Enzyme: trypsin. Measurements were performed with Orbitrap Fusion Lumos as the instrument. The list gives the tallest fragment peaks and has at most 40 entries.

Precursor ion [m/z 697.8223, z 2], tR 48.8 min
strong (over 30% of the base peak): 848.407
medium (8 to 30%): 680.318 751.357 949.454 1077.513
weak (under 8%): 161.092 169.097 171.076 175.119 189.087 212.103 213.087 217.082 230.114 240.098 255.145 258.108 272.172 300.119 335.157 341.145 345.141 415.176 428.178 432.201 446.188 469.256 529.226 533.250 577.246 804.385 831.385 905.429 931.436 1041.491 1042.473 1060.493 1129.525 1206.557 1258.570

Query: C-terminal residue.
R, that is, arginine.

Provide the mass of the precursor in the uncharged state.
Take the m/z, subtract 1.00728, multiply what remains by 2, and you get 1393.630 Da.

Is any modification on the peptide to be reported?
Yes. Modification(s): carbamidomethylation on C10.

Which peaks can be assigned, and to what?
848.41 → y7
949.45 → y8
680.32 → y5
751.36 → y6
1077.51 → y9
533.25 → y4
300.12 → b3-H2O
240.10 → EQ-H2O internal
171.08 → b2-H2O
831.39 → y7-NH3
272.17 → y2
1060.49 → y9-NH3
189.09 → b2
255.15 → y2-NH3
175.12 → y1
432.20 → y3
258.11 → EQ internal
161.09 → a2
212.10 → QT-H2O internal
1206.56 → y10
217.08 → SE internal
446.19 → b4
577.25 → PAFTC[+57.0215] internal
415.18 → y3-NH3
230.11 → QT internal
428.18 → b4-H2O
169.10 → PA internal
345.14 → SEQ internal
529.23 → b5-H2O

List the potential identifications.
#1 TSEQTPAFTC[+57.0215]PR [99%]